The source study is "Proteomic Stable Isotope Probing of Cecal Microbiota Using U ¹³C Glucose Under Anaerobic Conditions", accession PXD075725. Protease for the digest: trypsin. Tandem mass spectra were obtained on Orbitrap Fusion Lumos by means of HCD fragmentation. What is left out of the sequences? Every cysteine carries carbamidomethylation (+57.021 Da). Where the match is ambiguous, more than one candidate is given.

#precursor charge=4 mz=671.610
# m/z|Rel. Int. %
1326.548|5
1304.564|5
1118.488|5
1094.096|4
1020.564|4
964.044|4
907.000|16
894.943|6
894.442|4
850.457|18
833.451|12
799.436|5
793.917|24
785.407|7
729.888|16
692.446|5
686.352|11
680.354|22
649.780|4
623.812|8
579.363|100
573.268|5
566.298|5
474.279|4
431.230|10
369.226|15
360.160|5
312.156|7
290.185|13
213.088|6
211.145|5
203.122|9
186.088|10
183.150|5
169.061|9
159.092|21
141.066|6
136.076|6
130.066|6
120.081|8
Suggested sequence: ANPDVFNILLQVLDDGRLTDNKGR, very likely, 90%
PTMs: none
Molecular formula: C116H191N35O38
Observed mass: 2682.411 Da
Order not shown by the fragments: A1-N2, P3-V5, N7-I8, D15-D20, N21-R24
Ions assigned: 474.279 (y4); 566.298 (y10++); 623.812 (y11++); 680.354 (y12++); 729.888 (y13++); 793.917 (y14++); 850.457 (y15++); 907.000 (y16++); 1020.564 (y18++); 1094.096 (y19++); 833.451 (y22+++); 186.088 (b2); 785.407 (y14-NH3++); 169.061 (b2-NH3); 312.156 (internal PDV); 573.268 (internal PDVFN); 686.352 (internal PDVFNI); 120.081 (immonium F)